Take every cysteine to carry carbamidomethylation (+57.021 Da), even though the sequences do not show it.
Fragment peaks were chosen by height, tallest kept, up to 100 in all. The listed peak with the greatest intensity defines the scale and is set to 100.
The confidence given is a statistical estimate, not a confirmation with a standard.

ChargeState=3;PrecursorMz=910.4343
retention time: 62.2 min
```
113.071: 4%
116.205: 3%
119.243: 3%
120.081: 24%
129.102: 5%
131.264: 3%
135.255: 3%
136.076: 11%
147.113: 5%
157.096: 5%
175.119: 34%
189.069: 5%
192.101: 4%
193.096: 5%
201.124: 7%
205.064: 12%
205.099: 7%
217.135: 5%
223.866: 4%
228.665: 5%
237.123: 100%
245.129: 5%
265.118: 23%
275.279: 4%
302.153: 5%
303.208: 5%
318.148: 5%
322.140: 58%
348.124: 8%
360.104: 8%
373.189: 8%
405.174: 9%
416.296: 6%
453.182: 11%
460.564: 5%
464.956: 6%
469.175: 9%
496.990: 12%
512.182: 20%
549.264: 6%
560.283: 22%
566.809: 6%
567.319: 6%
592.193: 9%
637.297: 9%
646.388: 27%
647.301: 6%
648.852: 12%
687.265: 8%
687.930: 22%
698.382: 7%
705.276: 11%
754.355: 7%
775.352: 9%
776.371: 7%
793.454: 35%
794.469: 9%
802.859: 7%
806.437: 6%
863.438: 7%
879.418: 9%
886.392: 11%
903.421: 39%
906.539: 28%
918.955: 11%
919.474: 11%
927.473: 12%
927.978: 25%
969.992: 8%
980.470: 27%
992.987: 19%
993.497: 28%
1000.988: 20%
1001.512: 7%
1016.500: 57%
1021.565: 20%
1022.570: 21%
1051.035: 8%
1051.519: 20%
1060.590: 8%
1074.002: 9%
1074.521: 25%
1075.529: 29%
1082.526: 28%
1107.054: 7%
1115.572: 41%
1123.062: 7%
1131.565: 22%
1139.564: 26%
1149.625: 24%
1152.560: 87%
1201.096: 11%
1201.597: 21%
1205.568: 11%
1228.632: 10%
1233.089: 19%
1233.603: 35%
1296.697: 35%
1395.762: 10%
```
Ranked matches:
- TYGMLYM(+15.99)QNSEVFQDLFTELKR, favoured
- TYGM(+15.99)LYMQNSEVFQDLFTELKR, outside chance
The doubt is over which residue is modified.
Protein match: Glypican-6 (GPC6, Q9Y625); Residues: 127-148; Organism: Homo sapiens
Peaks accounted for (first sequence):
ion	m/z
a2+	237.123
b3+	322.140
y6+	793.454
y10+	1296.697
y1+	175.119
y17++	1082.526
y7+	906.539
y5+	646.388
y15++ isotope	927.978
y9+	1149.625
immonium F	120.081
b2+	265.118
y20-CH4SO++ isotope	1201.597
y8+ isotope	1022.570
y16++	1000.988
y8+	1021.565
y20++	1233.089
y10++	648.852
y15++	927.473
immonium Y	136.076
b4+	453.182
y15-NH3++	918.955
y20-CH4SO++	1201.096
y11+	1395.762
y17-NH3++	1074.002
y14++	863.438
y11++	698.382
y9-NH3++	566.809
y3+	416.296
internal GML	302.153

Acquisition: The sample derives from Homo sapiens. The proteins were cleaved with trypsin. Precursors were fragmented using HCD.